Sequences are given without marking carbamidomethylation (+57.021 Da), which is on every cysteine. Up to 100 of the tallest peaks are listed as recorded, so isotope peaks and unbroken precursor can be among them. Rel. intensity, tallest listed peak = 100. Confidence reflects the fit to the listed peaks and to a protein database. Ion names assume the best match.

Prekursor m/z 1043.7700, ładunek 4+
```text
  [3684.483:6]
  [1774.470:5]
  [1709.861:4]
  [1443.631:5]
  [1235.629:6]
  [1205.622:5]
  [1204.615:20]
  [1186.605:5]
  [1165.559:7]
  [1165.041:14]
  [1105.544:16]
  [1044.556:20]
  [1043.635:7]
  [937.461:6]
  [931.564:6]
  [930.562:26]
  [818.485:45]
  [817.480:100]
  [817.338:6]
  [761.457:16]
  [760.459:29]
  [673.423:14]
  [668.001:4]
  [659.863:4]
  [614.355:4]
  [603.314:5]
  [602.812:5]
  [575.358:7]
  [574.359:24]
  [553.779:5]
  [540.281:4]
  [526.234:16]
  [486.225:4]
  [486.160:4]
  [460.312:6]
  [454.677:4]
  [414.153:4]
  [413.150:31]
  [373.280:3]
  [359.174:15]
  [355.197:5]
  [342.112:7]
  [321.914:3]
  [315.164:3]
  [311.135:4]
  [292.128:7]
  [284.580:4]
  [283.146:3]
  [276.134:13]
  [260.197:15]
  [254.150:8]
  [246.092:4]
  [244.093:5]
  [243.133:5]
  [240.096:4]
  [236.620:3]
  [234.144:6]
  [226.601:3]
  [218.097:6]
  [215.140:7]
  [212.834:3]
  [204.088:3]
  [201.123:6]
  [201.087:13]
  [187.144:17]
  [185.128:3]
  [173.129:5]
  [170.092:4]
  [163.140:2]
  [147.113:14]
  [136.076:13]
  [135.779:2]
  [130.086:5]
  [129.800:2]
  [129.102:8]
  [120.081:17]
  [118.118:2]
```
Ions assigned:
147.113  y1 +K
260.197  y2 +L
373.280  y3 +L
187.144  y3^2
460.312  y4 +S
574.359  y5 +N
673.423  y6 +V
760.459  y7 +S
817.480  y8 +G
930.562  y9 +L
215.140  b2 +TL
614.355  b6
1105.544  b10
1204.615  b11 +V
129.102  y1-H2O
130.086  y1-NH3
355.197  b4-H2O
1186.605  b11-H2O
173.129  internal SL-CO
185.128  internal LA
201.087  internal AE
201.123  internal SL
243.133  internal LE
244.093  internal QD
276.134  internal FQ
292.128  internal YQ
315.164  internal NSL
120.081  imm. F
136.076  imm. Y
575.358  y5 isotope
761.457  y7 isotope
818.485  y8 isotope
931.564  y9 isotope
1205.622  b11 isotope
Sequence: TLASLQAEYQVLASLELQDGEDEGYFQELLGSVNSLLK isolated at M+1
Probability: 0.30
Close rivals: TLASLQAEYQVLASLELQDGEDEGYFQ(deam)ELLGSVNSLLK (0.30); TLASLQAEYQVLASLELQ(deam)DGEDEGYFQELLGSVNSLLK (0.30)
Protein match: Nucleotide exchange factor SIL1 (SIL1, Q9H173)
Observed mass: 4171.051 Da (M+1 peak)

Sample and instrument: This sample is of Homo sapiens origin. Digestion of the proteins employed trypsin. Fragmentation by HCD.